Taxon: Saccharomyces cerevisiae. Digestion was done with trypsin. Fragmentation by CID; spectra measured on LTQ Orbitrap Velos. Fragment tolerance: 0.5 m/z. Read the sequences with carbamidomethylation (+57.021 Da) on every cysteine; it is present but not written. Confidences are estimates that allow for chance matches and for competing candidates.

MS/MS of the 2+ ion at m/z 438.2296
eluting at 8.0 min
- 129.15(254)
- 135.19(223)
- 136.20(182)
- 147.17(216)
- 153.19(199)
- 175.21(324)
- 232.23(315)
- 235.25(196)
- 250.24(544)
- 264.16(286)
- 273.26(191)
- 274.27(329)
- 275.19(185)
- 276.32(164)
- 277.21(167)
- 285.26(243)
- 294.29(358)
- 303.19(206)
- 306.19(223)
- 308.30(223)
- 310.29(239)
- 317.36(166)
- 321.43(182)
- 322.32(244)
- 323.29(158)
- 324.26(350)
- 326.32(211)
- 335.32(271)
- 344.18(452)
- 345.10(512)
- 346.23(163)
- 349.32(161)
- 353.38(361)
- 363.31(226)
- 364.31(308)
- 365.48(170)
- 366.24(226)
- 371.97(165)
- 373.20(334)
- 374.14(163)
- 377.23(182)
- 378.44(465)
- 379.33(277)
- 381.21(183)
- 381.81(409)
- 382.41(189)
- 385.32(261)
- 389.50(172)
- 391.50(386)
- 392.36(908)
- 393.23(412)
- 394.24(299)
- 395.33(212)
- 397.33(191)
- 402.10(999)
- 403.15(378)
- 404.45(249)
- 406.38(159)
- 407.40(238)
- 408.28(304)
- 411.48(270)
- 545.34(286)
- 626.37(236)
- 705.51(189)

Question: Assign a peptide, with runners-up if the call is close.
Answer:
1. LGCHSAPK(+6.02) 0.99

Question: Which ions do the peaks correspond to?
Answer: 135.19 is y1-H2O, 153.19 is y1 or b2-H2O, 232.23 is y2-H2O, 250.24 is y2, 303.19 is a3 or y3-H2O, 321.43 is y3, 353.38 is y6^2, 381.81 is y7^2, 408.28 is y4, 545.34 is y5, 626.37 is b6, 705.51 is y6 or b7-H2O

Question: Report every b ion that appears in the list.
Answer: b6.

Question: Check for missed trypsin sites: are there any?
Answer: Zero missed sites.

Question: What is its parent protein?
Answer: Aspartate-semialdehyde dehydrogenase (HOM2, P13663), residues 289 to 296.

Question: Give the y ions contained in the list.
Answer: y2, y3, y4, y5, y6 and y7.